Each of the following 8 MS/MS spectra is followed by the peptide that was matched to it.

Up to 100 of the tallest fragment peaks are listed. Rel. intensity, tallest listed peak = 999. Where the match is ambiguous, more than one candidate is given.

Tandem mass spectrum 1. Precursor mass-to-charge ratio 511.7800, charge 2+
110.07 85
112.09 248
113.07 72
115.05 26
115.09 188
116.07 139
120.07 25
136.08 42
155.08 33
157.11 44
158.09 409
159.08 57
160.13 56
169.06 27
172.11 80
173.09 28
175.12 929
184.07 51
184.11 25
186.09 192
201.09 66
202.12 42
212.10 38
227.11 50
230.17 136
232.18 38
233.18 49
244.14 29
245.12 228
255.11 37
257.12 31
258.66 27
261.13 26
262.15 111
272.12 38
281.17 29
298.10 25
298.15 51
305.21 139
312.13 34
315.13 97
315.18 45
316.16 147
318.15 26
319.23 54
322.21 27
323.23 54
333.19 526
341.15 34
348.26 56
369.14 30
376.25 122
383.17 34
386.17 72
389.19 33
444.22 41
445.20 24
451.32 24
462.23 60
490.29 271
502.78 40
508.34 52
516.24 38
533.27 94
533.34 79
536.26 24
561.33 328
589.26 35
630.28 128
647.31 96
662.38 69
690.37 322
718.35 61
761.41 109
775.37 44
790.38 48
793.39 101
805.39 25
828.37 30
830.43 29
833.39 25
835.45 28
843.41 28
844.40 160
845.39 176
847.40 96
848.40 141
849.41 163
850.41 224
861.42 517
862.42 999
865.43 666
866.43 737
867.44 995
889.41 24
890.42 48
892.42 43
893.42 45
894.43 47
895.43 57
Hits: {"(tmtpro)-ANAEASR": "99%"}
Error: -2.2 ppm
Identified fragments:
| m/z | ion |
|---|---|
| 175.12 | y(1) |
| 262.15 | y(2) |
| 333.19 | y(3) |
| 462.23 | y(4) |
| 533.27 | y(5) |
| 647.31 | y(6) |
| 376.25 | b(1) |
| 490.29 | b(2) |
| 561.33 | b(3) |
| 690.37 | b(4) |
| 761.41 | b(5) |
| 157.11 | y(1)-H2O |
| 158.09 | y(1)-NH3 |
| 244.14 | y(2)-H2O |
| 245.12 | y(2)-NH3 |
| 315.18 | y(3)-H2O |
| 316.16 | y(3)-NH3 |
| 444.22 | y(4)-H2O |
| 445.20 | y(4)-NH3 |
| 516.24 | y(5)-NH3 |
| 630.28 | y(6)-NH3 |
| 830.43 | b(6)-H2O |
| 348.26 | a(1) |
| 533.34 | a(3) |
| 662.38 | a(4) |
| 502.78 | p-H2O²⁺ |
| 272.12 | AEA internal |
| 315.13 | NAE internal |
| 386.17 | NAEA internal |
| 112.09 | immonium R-NH3 |
| 305.21 | tag ion |

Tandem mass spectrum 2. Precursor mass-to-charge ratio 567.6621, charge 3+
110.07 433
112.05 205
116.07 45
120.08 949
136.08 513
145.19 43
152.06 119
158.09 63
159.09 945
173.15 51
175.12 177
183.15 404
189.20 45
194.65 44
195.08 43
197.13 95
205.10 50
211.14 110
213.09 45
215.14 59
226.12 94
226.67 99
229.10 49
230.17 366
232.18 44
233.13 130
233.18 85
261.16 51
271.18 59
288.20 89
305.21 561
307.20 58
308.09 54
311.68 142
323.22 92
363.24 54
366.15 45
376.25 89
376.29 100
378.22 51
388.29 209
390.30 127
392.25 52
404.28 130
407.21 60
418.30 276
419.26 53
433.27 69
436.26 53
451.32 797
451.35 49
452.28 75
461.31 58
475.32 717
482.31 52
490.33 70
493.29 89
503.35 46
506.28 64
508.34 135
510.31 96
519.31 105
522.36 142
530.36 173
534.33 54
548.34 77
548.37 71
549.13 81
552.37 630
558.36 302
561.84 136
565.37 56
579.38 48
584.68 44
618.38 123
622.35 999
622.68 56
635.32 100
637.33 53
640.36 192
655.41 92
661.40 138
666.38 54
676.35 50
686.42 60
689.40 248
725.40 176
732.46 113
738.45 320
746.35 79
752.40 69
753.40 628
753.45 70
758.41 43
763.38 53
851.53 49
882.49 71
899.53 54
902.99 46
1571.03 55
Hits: {"(tmtpro)-LGM(ox)MPLWTK(tmtpro)": "99%"}
Error: -0.3 ppm
Identified fragments:
| m/z | ion |
|---|---|
| 451.32 | y(1) |
| 552.37 | y(2) |
| 738.45 | y(3) |
| 851.53 | y(4) |
| 418.30 | b(1) |
| 475.32 | b(2) |
| 622.35 | b(3) |
| 753.40 | b(4) |
| 558.36 | b(3)-CH4SO |
| 689.40 | b(4)-CH4SO |
| 899.53 | b(6)-CH4SO |
| 390.30 | a(1) |
| 725.40 | a(4) |
| 159.09 | immonium W |
| 305.21 | tag ion |

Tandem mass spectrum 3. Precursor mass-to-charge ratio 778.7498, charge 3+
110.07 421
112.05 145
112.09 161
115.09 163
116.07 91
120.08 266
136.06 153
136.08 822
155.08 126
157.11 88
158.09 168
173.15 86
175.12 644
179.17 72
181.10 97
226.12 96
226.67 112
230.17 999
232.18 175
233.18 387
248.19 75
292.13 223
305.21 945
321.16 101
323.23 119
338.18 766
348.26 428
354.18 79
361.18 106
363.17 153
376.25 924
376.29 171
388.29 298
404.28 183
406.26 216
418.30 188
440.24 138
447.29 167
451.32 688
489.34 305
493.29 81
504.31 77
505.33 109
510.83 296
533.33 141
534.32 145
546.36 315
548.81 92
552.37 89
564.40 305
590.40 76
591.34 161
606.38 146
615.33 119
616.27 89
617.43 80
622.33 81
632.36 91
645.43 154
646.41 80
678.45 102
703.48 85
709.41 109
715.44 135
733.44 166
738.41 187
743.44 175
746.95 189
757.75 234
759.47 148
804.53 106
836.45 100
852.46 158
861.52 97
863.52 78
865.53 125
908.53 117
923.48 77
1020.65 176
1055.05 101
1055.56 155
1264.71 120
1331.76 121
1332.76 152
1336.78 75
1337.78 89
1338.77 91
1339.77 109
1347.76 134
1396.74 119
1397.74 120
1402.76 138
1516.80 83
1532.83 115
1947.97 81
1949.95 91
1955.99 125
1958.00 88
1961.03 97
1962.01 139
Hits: {"(tmtpro)-AASGFNAM(ox)EDAQTLRK(tmtpro)": "99%"}
Error: -0.8 ppm
Identified fragments:
| m/z | ion |
|---|---|
| 451.32 | y(1) |
| 1020.65 | y(6) |
| 510.83 | y(6)²⁺ |
| 1264.71 | y(8) |
| 376.25 | b(1) |
| 447.29 | b(2) |
| 534.32 | b(3) |
| 591.34 | b(4) |
| 738.41 | b(5) |
| 852.46 | b(6) |
| 923.48 | b(7) |
| 590.40 | y(2)-NH3 |
| 703.48 | y(3)-NH3 |
| 804.53 | y(4)-NH3 |
| 1347.76 | y(9)-CH4SO |
| 1532.83 | y(11)-CH4SO |
| 348.26 | a(1) |
| 292.13 | SGF internal |
| 363.17 | ASGF internal |
| 112.09 | immonium R-NH3 |
| 120.08 | immonium F |
| 305.21 | tag ion |

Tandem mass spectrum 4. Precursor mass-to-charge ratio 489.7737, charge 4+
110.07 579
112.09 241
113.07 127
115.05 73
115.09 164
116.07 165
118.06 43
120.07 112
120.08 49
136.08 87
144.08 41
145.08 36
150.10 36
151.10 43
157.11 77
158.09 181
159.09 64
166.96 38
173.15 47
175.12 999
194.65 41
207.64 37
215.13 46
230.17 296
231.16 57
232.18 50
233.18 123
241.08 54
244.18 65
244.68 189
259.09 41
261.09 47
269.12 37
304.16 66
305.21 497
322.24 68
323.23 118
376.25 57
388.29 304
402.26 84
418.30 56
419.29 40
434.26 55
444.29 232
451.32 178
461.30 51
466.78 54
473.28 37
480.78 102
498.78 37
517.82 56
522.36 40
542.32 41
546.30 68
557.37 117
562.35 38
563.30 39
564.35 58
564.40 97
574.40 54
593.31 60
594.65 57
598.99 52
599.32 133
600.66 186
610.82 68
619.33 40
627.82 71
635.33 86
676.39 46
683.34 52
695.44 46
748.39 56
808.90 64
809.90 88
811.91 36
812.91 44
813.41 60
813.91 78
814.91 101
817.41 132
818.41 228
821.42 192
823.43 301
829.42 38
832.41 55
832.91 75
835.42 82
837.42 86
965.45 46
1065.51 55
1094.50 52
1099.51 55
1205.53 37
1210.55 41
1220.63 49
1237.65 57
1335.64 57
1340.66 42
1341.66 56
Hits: {"(tmtpro)-RIQEEMEK(tmtpro)ER": "99%"}
Error: -5.0 ppm
Identified fragments:
| m/z | ion |
|---|---|
| 175.12 | y(1) |
| 304.16 | y(2) |
| 498.78 | y(5)²⁺ |
| 563.30 | y(6)²⁺ |
| 627.82 | y(7)²⁺ |
| 748.39 | y(9)²⁺ |
| 231.16 | b(1)²⁺ |
| 574.40 | b(2) |
| 480.78 | b(5)²⁺ |
| 546.30 | b(6)²⁺ |
| 1220.63 | b(7) |
| 610.82 | b(7)²⁺ |
| 157.11 | y(1)-H2O |
| 158.09 | y(1)-NH3 |
| 683.34 | y(8)-NH3²⁺ |
| 557.37 | b(2)-NH3 |
| 112.09 | immonium R-NH3 |
| 305.21 | tag ion |

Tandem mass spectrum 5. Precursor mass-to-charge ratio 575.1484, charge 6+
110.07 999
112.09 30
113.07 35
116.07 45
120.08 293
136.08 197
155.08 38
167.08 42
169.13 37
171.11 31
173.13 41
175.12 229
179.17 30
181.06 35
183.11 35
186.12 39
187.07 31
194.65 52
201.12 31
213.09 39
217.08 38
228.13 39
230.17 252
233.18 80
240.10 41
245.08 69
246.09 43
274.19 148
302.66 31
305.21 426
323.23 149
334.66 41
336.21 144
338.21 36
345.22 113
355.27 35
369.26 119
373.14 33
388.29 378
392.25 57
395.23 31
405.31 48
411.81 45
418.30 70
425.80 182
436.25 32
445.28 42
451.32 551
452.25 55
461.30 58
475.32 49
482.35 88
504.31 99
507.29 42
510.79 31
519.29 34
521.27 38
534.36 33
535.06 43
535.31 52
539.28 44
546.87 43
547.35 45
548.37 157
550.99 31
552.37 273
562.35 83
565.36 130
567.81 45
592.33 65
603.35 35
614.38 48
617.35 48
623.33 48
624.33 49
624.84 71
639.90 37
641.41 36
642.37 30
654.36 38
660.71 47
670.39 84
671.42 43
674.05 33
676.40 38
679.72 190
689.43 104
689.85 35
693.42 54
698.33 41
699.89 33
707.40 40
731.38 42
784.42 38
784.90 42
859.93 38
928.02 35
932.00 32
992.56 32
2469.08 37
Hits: {"(tmtpro)-K(tmtpro)LLEGEESRLESGM(ox)QNMSIHTK(tmtpro)": "85%", "(tmtpro)-K(tmtpro)LLEGEESRLESGMQNM(ox)SIHTK(tmtpro)": "15%"}
The peaks do not settle the modification site.
Error: -1.7 ppm
Identified fragments (top candidate):
| m/z | ion |
|---|---|
| 451.32 | y(1) |
| 552.37 | y(2) |
| 689.43 | y(3) |
| 345.22 | y(3)²⁺ |
| 445.28 | y(5)²⁺ |
| 510.79 | y(6)²⁺ |
| 567.81 | y(7)²⁺ |
| 369.26 | b(1)²⁺ |
| 425.80 | b(2)²⁺ |
| 482.35 | b(3)²⁺ |
| 546.87 | b(4)²⁺ |
| 639.90 | b(6)²⁺ |
| 550.99 | b(9)³⁺ |
| 660.71 | b(12)³⁺ |
| 679.72 | b(13)³⁺ |
| 534.36 | y(2)-H2O |
| 671.42 | y(3)-H2O |
| 336.21 | y(3)-H2O²⁺ |
| 623.33 | y(8)-NH3²⁺ |
| 110.07 | immonium H |
| 112.09 | immonium R-NH3 |
| 305.21 | tag ion |

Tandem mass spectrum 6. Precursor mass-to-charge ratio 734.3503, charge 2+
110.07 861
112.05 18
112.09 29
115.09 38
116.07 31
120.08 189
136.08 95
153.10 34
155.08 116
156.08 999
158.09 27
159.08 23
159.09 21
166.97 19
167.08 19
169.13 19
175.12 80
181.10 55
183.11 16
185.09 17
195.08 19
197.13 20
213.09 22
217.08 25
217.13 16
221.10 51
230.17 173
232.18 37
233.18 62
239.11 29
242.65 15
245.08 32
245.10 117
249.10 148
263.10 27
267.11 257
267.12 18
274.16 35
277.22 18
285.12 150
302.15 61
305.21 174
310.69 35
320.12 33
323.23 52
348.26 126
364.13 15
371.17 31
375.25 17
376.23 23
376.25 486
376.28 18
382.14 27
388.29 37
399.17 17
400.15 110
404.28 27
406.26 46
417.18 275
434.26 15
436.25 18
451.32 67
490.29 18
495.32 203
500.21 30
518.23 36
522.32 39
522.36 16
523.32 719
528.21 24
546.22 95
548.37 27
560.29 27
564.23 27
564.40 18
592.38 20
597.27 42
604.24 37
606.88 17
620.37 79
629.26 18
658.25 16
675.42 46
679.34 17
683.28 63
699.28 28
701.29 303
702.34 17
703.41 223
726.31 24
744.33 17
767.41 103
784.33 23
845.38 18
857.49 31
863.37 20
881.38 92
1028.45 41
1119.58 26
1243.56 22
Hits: {"(tmtpro)-AFPM(ox)PGFDEH": "99%"}
Error: +2.4 ppm
Identified fragments:
| m/z | ion |
|---|---|
| 156.08 | y(1) |
| 285.12 | y(2) |
| 400.15 | y(3) |
| 604.24 | y(5) |
| 701.29 | y(6) |
| 376.25 | b(1) |
| 523.32 | b(2) |
| 620.37 | b(3) |
| 767.41 | b(4) |
| 267.11 | y(2)-H2O |
| 382.14 | y(3)-H2O |
| 683.28 | y(6)-H2O |
| 784.33 | y(7)-CH4SO |
| 881.38 | y(8)-CH4SO |
| 1028.45 | y(9)-CH4SO |
| 703.41 | b(4)-CH4SO |
| 857.49 | b(6)-CH4SO |
| 1119.58 | b(8)-CH4SO |
| 348.26 | a(1) |
| 495.32 | a(2) |
| 592.38 | a(3) |
| 155.08 | PG internal |
| 217.08 | DE-CO internal |
| 245.08 | DE internal |
| 245.10 | PM(ox) internal |
| 263.10 | FD internal |
| 302.15 | PGF internal |
| 320.12 | GFD internal |
| 399.17 | PM(ox)PG internal |
| 417.18 | PGFD internal |
| 546.22 | PGFDE internal |
| 110.07 | immonium H |
| 120.08 | immonium F |
| 305.21 | tag ion |

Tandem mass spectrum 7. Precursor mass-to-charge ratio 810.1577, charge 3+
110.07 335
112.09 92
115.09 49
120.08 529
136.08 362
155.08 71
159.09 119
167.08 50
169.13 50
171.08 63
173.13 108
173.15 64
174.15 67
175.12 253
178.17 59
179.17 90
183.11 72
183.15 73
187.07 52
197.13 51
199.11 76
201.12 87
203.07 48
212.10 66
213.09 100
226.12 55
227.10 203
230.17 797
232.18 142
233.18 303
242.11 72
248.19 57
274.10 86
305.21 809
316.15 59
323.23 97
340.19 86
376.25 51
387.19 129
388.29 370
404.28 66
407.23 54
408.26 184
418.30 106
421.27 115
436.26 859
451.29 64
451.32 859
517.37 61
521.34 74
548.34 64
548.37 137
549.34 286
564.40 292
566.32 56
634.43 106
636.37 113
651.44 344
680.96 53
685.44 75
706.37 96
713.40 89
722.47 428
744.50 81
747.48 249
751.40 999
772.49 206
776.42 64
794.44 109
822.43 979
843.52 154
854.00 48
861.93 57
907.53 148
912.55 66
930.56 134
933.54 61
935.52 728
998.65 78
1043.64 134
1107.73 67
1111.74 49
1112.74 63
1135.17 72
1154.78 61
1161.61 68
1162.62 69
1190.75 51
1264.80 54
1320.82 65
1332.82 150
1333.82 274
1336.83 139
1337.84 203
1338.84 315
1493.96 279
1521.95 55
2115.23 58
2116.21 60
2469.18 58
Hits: {"(tmtpro)-MISDAIPELK(tmtpro)ASIK(tmtpro)": "99%"}
Error: -3.3 ppm
Identified fragments:
| m/z | ion |
|---|---|
| 451.32 | y(1) |
| 564.40 | y(2) |
| 651.44 | y(3) |
| 722.47 | y(4) |
| 1154.78 | y(5) |
| 634.43 | y(6)²⁺ |
| 1493.96 | y(8) |
| 747.48 | y(8)²⁺ |
| 436.26 | b(1) |
| 549.34 | b(2) |
| 636.37 | b(3) |
| 751.40 | b(4) |
| 822.43 | b(5) |
| 935.52 | b(6) |
| 1161.61 | b(8) |
| 854.00 | b(10)²⁺ |
| 408.26 | a(1) |
| 521.34 | a(2) |
| 794.44 | a(5) |
| 907.53 | a(6) |
| 173.13 | IS-CO internal |
| 183.11 | IS-H2O internal |
| 187.07 | DA internal |
| 199.11 | PE-CO internal |
| 201.12 | IS internal |
| 203.07 | SD internal |
| 227.10 | PE internal |
| 274.10 | SDA internal |
| 316.15 | ISD internal |
| 340.19 | IPE internal |
| 387.19 | ISDA internal |
| 772.49 | PELK(tmtpro) internal |
| 843.52 | PELK(tmtpro)A internal |
| 930.56 | PELK(tmtpro)AS internal |
| 305.21 | tag ion |
| 1162.62 | b(8) isotope |

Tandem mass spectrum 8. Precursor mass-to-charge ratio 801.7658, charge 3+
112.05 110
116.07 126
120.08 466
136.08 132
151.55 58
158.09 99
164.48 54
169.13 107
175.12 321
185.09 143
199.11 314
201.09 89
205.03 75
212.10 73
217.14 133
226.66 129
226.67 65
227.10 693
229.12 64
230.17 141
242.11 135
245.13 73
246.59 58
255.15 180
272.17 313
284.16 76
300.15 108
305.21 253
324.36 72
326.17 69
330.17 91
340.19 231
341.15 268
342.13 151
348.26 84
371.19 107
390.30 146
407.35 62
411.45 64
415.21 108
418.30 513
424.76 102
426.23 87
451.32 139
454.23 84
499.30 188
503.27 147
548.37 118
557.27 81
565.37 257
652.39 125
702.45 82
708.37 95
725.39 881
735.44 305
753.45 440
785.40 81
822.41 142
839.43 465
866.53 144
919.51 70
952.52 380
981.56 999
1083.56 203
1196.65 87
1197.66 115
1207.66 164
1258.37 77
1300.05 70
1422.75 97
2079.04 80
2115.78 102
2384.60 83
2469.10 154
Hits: {"(tmtpro)-LFSTLDPELMLNPENLPR": "99%"}
Error: -3.5 ppm
Identified fragments:
| m/z | ion |
|---|---|
| 175.12 | y(1) |
| 272.17 | y(2) |
| 499.30 | y(4) |
| 725.39 | y(6) |
| 839.43 | y(7) |
| 952.52 | y(8) |
| 1083.56 | y(9) |
| 1196.65 | y(10) |
| 1422.75 | y(12) |
| 418.30 | b(1) |
| 565.37 | b(2) |
| 652.39 | b(3) |
| 753.45 | b(4) |
| 866.53 | b(5) |
| 981.56 | b(6) |
| 1207.66 | b(8) |
| 158.09 | y(1)-NH3 |
| 255.15 | y(2)-NH3 |
| 708.37 | y(6)-NH3 |
| 822.41 | y(7)-NH3 |
| 735.44 | b(4)-H2O |
| 390.30 | a(1) |
| 199.11 | PE-CO internal |
| 212.10 | NP internal |
| 217.14 | LM-CO internal |
| 227.10 | PE internal |
| 229.12 | LD internal |
| 245.13 | LM internal |
| 326.17 | LDP internal |
| 330.17 | TLD internal |
| 340.19 | PEL internal |
| 341.15 | NPE internal |
| 342.13 | DPE internal |
| 454.23 | LNPE internal |
| 120.08 | immonium F |
| 305.21 | tag ion |
| 1197.66 | y(10) isotope |

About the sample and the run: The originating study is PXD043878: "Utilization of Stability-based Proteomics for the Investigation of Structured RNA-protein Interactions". Derived from Homo sapiens. Conditions of this sample: strain: LNCaP; material: nuclear lysate. Proteolysis: trypsin. Instrument = Orbitrap Exploris 480; fragmentation = HCD.